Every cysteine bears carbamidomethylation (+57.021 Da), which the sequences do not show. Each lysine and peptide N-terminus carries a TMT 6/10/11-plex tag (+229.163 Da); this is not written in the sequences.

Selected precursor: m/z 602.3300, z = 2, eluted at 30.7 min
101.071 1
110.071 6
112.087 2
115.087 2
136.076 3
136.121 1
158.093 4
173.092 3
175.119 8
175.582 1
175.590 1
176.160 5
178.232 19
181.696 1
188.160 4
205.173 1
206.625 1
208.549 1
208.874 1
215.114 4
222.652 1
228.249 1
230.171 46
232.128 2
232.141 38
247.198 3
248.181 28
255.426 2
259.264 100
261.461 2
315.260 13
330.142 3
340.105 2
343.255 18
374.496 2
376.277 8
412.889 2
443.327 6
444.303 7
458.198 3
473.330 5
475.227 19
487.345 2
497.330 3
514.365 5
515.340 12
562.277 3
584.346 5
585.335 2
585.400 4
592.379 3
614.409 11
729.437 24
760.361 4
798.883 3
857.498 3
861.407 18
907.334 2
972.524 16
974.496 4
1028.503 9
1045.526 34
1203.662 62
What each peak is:
m/z 175.119: y1
m/z 232.141: y2
m/z 475.227: y4
m/z 760.361: y7
m/z 861.407: y8
m/z 343.255: b1
m/z 444.303: b2
m/z 515.340: b3
m/z 614.409: b4
m/z 729.437: b5
m/z 857.498: b6
m/z 972.524: b7
m/z 158.093: y1-NH3
m/z 215.114: y2-NH3
m/z 330.142: y3-NH3
m/z 458.198: y4-NH3
m/z 497.330: b3-H2O
m/z 315.260: a1
m/z 487.345: a3
m/z 1203.662: p
m/z 101.071: immonium Q
m/z 112.087: immonium R-NH3
m/z 230.171: tag ion
Best hit: ITAVDQDGR (0.99)
PTMs: only the fixed ones; Chemical formula: C47[13C]4H87N14[15N]O18; Theoretical neutral mass: 1202.6458 Da; Intensity explained: 53%; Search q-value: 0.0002; Protein: Oxalate decarboxylase OxdD (oxdD, O34767); Protein positions: 121-129; Taxon: Bacillus subtilis; Order not shown by the fragments: none

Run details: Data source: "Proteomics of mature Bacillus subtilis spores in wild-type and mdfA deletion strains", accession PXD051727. Species sampled: Bacillus subtilis PY79. Sample details: strain: PY79; material: mature spores; extract: high pH reversed-phase peptide fraction; fraction: 7. The proteins underwent trypsin digestion. The instrument in this experiment was Orbitrap Fusion.